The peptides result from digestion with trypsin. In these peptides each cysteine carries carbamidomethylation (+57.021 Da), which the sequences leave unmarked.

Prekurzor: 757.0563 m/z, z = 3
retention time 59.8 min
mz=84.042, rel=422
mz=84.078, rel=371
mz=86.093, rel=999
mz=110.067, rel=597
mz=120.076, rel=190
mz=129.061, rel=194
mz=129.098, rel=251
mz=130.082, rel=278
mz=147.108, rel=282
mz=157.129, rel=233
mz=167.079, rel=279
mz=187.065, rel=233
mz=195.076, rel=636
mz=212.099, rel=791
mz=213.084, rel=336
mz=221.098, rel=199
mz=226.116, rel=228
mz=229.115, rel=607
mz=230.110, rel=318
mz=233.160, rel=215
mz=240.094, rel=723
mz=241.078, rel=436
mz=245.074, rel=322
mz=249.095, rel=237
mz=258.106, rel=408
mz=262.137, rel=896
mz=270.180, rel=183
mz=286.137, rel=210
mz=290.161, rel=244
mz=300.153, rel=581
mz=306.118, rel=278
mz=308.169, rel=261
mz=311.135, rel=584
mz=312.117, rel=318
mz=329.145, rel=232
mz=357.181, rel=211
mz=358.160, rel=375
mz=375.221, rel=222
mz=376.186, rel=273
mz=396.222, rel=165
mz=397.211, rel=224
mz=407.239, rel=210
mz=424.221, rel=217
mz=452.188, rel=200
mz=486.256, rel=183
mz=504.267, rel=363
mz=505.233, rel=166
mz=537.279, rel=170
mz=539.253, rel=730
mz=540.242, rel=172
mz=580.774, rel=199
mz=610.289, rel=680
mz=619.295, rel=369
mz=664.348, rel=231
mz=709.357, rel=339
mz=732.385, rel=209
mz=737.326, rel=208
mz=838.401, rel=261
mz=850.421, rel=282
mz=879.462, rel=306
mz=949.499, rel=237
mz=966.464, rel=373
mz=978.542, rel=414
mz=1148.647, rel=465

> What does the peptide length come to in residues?
Residue count: 20.

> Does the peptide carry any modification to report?
No, there is none to report.

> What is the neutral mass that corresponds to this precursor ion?
Computed: 2268.147 Da. Method: (m/z − 1.00728) × 3.

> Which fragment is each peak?
84.04 [immonium E-H2O] | 84.08 [immonium K-NH3] | 130.08 [y(1)-NH3] | 147.11 [y(1)] | 229.12 [ID internal] | 230.11 [a(2)] | 240.09 [b(2)-H2O] | 241.08 [b(2)-NH3] | 245.07 [DE internal] | 258.11 [b(2)] | 262.14 [y(2)] | 270.18 [GIV internal] | 286.14 [DAV internal] | 300.15 [AID internal] | 308.17 [HGI internal] | 311.14 [b(3)-H2O] | 312.12 [b(3)-NH3] | 329.15 [b(3)] | 357.18 [VEQ internal] | 358.16 [IDE internal] | 375.22 [y(3)] | 376.19 [FID internal] | 407.24 [HGIV internal] | 424.22 [b(4)-H2O] | 452.19 [EQHG internal] | 486.26 [y(4)-H2O] | 504.27 [y(4)] | 505.23 [FIDE internal] | 537.28 [y(9)-H2O 2+] | 539.25 [b(5)-H2O] | 540.24 [b(5)-NH3] | 580.77 [b(11)-H2O 2+] | 610.29 [b(6)-H2O] | 619.30 [y(5)] | 709.36 [b(7)-H2O] | 732.39 [y(6)] | 838.40 [b(8)-H2O] | 879.46 [y(7)] | 966.46 [b(9)-H2O] | 978.54 [y(8)] | 1148.65 [y(10)]

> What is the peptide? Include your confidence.
QEAIDAVEQHGIVFIDEIDK
Chance of being right: 0.99
Competing matches: none close

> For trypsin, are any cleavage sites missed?
None were missed.

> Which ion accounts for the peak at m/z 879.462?
m/z 879.462 is labelled y(7), which refers to the last 7 residues (FIDEIDK), charge 1+.

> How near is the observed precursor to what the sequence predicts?
m/z (calc) = 757.0497; error = +8.7 ppm.